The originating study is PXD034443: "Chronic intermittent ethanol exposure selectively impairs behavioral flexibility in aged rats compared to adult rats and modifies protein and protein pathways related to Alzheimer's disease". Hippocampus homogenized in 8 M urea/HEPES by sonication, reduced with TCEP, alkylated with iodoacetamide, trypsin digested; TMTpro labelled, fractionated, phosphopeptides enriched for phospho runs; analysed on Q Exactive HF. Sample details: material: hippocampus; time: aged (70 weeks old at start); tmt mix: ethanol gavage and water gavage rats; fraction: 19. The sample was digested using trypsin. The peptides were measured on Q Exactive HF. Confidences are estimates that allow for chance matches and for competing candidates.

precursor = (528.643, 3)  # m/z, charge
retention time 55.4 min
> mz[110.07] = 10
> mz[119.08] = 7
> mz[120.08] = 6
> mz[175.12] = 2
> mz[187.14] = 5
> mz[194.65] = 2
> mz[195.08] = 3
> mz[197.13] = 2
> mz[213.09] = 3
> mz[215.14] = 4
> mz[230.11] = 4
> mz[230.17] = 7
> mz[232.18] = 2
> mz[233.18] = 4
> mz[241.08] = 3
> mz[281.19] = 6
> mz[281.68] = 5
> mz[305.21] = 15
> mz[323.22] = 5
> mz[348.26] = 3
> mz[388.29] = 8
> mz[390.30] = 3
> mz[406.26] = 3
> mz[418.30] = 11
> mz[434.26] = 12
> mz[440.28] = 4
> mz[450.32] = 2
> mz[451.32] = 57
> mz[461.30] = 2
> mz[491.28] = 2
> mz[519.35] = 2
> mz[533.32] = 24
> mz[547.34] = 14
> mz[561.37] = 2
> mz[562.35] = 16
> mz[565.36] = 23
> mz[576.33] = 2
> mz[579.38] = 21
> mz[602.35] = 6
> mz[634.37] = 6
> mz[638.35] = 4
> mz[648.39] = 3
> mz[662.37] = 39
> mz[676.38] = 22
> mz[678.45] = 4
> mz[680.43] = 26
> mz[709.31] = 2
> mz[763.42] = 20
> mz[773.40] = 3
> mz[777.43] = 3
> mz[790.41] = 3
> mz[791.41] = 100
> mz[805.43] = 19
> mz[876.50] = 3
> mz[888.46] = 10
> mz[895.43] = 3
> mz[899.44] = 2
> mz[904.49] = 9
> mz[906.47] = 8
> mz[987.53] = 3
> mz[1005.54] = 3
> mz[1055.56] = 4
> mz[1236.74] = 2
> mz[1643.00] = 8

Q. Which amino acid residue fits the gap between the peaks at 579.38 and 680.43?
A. The distance between the peaks is 101.05, which fits the residue mass of threonine (T), 101.05.

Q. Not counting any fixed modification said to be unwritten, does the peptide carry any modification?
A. Yes. To be listed: a TMTpro tag on the N-terminus and a TMTpro tag on K8.

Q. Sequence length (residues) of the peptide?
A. Length: 8 residues.

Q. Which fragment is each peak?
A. y1 +K(tmtpro) = 451.32; y2 +Q = 579.38; y3 +T = 680.43; b1 +(tmtpro)-L = 418.30; b2 +D = 533.32; b3 +E = 662.37; b4 +E = 791.41; b5 +I = 904.49; b6 +T = 1005.54; y2-H2O = 561.37; y2-NH3 = 562.35; y2-NH3^2 = 281.68; b4-H2O = 773.40; b6-H2O = 987.53; a1 = 390.30; a3 = 634.37; a4 = 763.42; a5 = 876.50; internal-IT-CO = 187.14; internal-IT-H2O = 197.13; internal-IT = 215.14; internal-TQ = 230.11; intact tag = 305.21

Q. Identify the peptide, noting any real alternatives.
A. (tmtpro)-LDEEITQK(tmtpro) (0.99)

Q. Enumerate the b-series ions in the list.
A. b1, b2, b3, b4, b5 and b6.

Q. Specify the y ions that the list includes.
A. y1, y2 and y3.

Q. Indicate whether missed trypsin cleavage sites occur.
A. It has none.